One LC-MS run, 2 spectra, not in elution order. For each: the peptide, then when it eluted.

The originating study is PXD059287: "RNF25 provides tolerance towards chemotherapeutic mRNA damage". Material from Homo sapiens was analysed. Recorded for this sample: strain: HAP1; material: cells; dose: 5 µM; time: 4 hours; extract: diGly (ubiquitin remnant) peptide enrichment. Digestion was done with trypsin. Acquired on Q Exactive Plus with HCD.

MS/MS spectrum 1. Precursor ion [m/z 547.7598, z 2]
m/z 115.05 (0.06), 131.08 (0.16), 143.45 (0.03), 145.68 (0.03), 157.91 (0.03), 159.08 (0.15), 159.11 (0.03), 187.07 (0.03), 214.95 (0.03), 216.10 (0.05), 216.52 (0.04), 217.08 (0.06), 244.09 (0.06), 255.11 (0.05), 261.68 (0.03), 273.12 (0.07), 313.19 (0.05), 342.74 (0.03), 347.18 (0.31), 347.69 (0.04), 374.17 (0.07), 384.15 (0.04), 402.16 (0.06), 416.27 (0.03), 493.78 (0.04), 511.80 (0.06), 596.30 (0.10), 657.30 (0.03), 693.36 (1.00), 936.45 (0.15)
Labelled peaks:
ion	m/z
y3	313.19
y6	596.30
y7	693.36
y7²⁺	347.18
y10	936.45
b2	159.08
b3	216.10
b4	273.12
b5	402.16
b4-H2O	255.11
b5-H2O	384.15
a2	131.08
a5	374.17
GG internal	115.05
GE internal	187.07
GGE internal	244.09
Leading candidate: SAGGEPGPEAGR(+10.01) [almost certain]
tR = 17.8 min

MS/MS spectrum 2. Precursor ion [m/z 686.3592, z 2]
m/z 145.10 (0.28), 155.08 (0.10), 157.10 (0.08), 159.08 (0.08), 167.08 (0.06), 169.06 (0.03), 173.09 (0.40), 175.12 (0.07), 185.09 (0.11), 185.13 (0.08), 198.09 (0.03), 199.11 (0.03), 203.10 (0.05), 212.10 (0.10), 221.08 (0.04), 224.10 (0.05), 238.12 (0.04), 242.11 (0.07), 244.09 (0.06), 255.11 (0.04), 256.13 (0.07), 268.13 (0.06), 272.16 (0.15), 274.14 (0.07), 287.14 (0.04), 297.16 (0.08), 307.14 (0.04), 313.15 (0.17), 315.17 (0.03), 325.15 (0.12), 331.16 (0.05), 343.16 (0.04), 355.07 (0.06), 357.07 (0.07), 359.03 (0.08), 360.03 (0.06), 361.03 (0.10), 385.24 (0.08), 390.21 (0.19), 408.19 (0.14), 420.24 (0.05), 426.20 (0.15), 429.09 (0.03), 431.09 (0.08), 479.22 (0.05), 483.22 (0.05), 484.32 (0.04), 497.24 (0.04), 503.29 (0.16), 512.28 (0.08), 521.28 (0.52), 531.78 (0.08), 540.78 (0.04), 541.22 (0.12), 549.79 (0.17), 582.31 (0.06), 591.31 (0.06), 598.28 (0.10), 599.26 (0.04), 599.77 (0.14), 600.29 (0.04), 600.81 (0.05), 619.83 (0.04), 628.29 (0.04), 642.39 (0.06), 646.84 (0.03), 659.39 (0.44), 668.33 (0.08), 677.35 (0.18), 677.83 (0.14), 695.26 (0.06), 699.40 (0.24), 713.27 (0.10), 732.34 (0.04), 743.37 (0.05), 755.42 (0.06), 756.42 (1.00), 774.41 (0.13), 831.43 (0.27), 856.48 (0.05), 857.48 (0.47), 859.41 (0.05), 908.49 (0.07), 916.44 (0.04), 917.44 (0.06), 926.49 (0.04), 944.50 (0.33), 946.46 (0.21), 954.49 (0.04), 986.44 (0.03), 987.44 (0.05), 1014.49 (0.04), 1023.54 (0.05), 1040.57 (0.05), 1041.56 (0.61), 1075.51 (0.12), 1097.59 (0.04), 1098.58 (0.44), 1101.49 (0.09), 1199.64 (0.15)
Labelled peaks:
ion	m/z
y1	185.13
y2	272.16
y3	385.24
y4	484.32
y6	642.39
y7	699.40
y8	756.42
y9	857.48
y10	944.50
y11	1041.56
y11²⁺	521.28
y12	1098.58
y12²⁺	549.79
y13	1199.64
b2	173.09
b3	274.14
b4	331.16
y9-H2O²⁺	420.24
y10-H2O	926.49
y11-H2O	1023.54
y11-H2O²⁺	512.28
y12-H2O²⁺	540.78
y13-H2O²⁺	591.31
b2-H2O	155.08
b3-H2O	256.13
b4-H2O	313.15
b6-H2O	497.24
b7-H2O	598.28
a2	145.10
parent-H2O²⁺	677.35
PS-CO internal	157.10
TG internal	159.08
PS-H2O internal	167.08
PS internal	185.09
GPS-H2O internal	224.10
GPS internal	242.11
GGTV internal	315.17
TGPS internal	343.16
Leading candidate: TATGPSTGGGTVISR(+10.01) [almost certain]
tR = 28.7 min